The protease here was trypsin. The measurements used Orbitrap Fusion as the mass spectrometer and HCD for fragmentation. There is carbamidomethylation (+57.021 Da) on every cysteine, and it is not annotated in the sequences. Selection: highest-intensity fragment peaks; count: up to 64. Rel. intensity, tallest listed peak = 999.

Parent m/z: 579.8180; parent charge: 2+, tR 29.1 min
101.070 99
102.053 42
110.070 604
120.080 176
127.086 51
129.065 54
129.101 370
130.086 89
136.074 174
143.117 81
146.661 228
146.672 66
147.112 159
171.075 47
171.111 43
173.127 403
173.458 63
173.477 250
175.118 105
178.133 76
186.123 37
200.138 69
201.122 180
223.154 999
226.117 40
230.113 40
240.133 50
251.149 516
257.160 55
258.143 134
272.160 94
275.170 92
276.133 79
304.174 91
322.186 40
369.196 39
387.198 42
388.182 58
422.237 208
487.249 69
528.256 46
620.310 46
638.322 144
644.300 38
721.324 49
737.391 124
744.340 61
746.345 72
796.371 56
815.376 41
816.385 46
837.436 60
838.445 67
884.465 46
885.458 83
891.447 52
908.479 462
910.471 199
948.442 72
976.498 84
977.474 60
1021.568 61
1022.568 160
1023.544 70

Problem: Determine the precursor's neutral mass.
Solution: 1157.621 Da, found by subtracting 1.00728 from the m/z and multiplying the difference by 2.

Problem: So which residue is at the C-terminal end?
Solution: Lysine, symbol K.

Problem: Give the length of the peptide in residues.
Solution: A total of 10 residues.

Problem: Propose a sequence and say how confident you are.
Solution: HIASTQVFQK (prob. 0.99)

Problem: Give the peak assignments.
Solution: 147.112 = y1 +K | 275.170 = y2 +Q | 422.237 = y3 +F | 837.436 = y7 | 908.479 = y8 +A | 1021.568 = y9 +I | 251.149 = b2 +HI | 322.186 = b3 +A | 638.322 = b6 +STQ | 737.391 = b7 +V | 369.196 = b7++ | 884.465 = b8 +F | 129.101 = y1-H2O | 130.086 = y1-NH3 | 257.160 = y2-H2O | 258.143 = y2-NH3 | 891.447 = y8-NH3 | 304.174 = b3-H2O | 620.310 = b6-H2O | 223.154 = a2 | 230.113 = TQ internal | 272.160 = IAS internal | 276.133 = FQ internal | 388.182 = ASTQ internal | 101.070 = Imm-Q | 110.070 = Imm-H | 120.080 = Imm-F

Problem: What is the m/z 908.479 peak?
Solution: The identity of the m/z 908.479 peak is y8: the last 8 residues (ASTQVFQK), charge 1+.

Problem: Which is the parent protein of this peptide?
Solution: Desmoplakin (H4Q32_015224, A0ABQ8LQS9), residues 554 to 563.

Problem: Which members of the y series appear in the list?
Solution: y1, y2, y3, y7, y8 and y9.